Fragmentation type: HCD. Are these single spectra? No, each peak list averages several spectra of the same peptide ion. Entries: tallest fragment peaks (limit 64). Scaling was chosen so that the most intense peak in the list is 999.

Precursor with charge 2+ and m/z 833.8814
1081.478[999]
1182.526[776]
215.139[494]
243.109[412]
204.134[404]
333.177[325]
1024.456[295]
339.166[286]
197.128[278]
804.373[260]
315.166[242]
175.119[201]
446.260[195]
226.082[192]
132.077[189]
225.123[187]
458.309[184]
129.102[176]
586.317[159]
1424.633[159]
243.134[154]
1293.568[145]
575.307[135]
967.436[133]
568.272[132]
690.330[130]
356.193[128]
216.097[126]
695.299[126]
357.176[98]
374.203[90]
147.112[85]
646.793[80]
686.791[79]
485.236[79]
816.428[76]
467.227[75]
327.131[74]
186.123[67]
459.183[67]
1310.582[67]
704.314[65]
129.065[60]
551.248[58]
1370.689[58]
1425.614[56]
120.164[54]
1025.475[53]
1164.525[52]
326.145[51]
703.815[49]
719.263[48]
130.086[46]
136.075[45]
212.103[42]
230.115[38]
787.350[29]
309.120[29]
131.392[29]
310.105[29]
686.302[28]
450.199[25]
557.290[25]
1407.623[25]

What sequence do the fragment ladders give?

The precursor sits at m/z 833.8814 with charge 2+, so the neutral mass is 1665.748 Da.

y series from the C-terminal end, starting value H2O + H+ (19.018):
y1 147.112: +128.094 = K
y2 204.134: +57.022 = G
y3 333.177: +129.043 = E
y4 446.260: +113.083 = L/I
y5 575.307: +129.047 = E
y6 690.330: +115.023 = D
y7 804.373: +114.043 = N
y8 967.436: +163.063 = Y
y9 1024.456: +57.020 = G
y10 1081.478: +57.022 = G
y11 1182.526: +101.048 = T
y12 1310.582: +128.056 = Q
y13 1424.633: +114.051 = N
MH+ exceeds the last y ion by 242.12, corresponding to a gap that fits E + L/I, or K + N (order open)

b-ion ladder, read starting at the N-terminus, from a single proton (1.007):
b2 243.134: +242.127 = a gap that fits E + L/I, or K + N (order open)
b3 357.176: +114.042 = N
b4 485.236: +128.060 = Q

Partial sequence: (242.127 Da)NQTGGYNDELEGK. L is written for L/I.

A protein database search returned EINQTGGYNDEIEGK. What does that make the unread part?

EI accounts for the 242.127 gap (calc. 242.127).
Calculated mass 1665.748 Da; observed 1665.748 Da.

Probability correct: 99%
Ions assigned: 129.102 (y1-H2O), 130.086 (y1-NH3), 136.075 (immonium Y), 147.112 (y1), 186.123 (y2-H2O), 204.134 (y2), 212.103 (int QT-H2O), 215.139 (a2), 216.097 (int TGG), 225.123 (b2-H2O), 230.115 (int QT), 243.109 (int NQ), 243.134 (b2), 315.166 (y3-H2O), 333.177 (y3), 339.166 (b3-H2O), 356.193 (int INQ), 357.176 (b3), 446.260 (y4), 467.227 (b4-H2O), 485.236 (b4), 557.290 (y5-H2O), 568.272 (b5-H2O), 575.307 (y5), 646.793 (y12-H2O++), 690.330 (y6), 703.815 (y13-H2O++), 704.314 (y13-H2O++ M+1), 787.350 (y7-NH3), 804.373 (y7), 967.436 (y8), 1024.456 (y9), 1025.475 (y9 M+1), 1081.478 (y10), 1164.525 (y11-H2O), 1182.526 (y11), 1293.568 (y12-NH3), 1310.582 (y12), 1424.633 (y13), 1425.614 (y13 M+1)